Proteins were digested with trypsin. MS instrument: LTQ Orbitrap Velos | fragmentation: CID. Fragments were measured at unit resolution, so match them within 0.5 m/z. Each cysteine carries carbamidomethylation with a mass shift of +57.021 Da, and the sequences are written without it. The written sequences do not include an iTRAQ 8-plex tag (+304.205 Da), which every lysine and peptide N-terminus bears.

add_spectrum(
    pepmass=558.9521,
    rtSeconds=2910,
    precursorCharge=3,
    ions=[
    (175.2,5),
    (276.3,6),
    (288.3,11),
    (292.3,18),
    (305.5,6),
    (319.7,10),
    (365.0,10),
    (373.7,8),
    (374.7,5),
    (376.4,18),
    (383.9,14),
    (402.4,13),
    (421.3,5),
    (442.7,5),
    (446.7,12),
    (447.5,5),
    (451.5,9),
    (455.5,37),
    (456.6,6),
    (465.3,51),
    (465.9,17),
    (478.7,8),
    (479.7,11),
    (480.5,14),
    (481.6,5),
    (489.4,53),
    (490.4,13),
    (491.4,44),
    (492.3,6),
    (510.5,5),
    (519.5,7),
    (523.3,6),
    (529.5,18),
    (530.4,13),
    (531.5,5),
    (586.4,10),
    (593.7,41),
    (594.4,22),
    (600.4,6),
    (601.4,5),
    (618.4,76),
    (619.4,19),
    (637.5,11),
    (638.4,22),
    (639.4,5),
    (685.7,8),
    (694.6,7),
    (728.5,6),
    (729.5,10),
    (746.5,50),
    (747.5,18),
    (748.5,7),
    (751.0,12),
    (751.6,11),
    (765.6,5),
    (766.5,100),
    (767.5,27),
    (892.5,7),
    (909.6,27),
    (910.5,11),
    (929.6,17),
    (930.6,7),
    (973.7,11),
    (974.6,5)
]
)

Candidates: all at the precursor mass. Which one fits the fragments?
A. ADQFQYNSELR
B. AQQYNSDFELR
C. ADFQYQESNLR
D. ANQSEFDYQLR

ADFQYQESNLR (C).

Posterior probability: 99%
Ions assigned:
y1 +R: 175.2
y2 +L: 288.3
y3 +N: 402.4
y4 +S: 489.4
y5 +E: 618.4
y6 +Q: 746.5
y6++: 373.7
y7 +Y: 909.6
y7++: 455.5
y8++ +Q: 519.5
b1 +A: 376.4
b2 +D: 491.4
b3 +F: 638.4
b4 +Q: 766.5
b4++: 383.9
b5 +Y: 929.6
b5++: 465.3
b6++ +Q: 529.5
b7++ +E: 593.7
b8++ +S: 637.5
b9++ +N: 694.6
b10++ +L: 751.0
y5-H2O: 600.4
y6-H2O: 728.5
y6-NH3: 729.5
y7-NH3: 892.5
y8-H2O++: 510.5
y4 iso1: 490.4
b2 iso1: 492.3
y5 iso1: 619.4
b3 iso1: 639.4
y6 iso1: 747.5
b4 iso1: 767.5
y7 iso1: 910.5
b5 iso1: 930.6